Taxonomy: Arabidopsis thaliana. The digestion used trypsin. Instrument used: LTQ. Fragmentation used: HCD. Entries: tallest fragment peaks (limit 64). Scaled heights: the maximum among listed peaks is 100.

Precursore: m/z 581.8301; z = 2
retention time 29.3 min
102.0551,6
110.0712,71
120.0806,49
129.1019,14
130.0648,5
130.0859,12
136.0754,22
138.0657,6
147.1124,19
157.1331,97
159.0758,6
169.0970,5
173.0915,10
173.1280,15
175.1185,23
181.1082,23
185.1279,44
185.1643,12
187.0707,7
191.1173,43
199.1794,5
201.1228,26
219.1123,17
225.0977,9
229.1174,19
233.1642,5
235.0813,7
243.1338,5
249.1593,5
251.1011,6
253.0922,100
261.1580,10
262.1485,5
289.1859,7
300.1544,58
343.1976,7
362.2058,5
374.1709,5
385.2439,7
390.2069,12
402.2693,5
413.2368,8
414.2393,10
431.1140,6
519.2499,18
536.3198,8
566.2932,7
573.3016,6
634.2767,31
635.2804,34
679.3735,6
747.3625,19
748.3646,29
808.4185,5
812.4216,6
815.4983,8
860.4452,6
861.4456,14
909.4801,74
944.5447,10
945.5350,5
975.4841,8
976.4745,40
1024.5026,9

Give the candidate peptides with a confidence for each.
AFETAQIIAAK (0.99)

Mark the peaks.
102.06 -> immonium E; 120.08 -> immonium F; 129.10 -> y1-18; 130.09 -> y1-17; 147.11 -> y1; 191.12 -> a2; 201.12 -> y2-17; 219.11 -> b2; 289.19 -> y3; 385.24 -> y4-17; 402.27 -> y4; 815.50 -> y8; 944.54 -> y9
Probable second peptide in the scan: AIDLIDEAGSR, 2+, precursor 580.30. Ions: 175.12 -> y1; 185.13 -> b2; 262.15 -> y2; 300.15 -> b3; 390.21 -> y4; 413.24 -> b4; 519.25 -> y5; 634.28 -> y6; 747.36 -> y7; 860.45 -> y8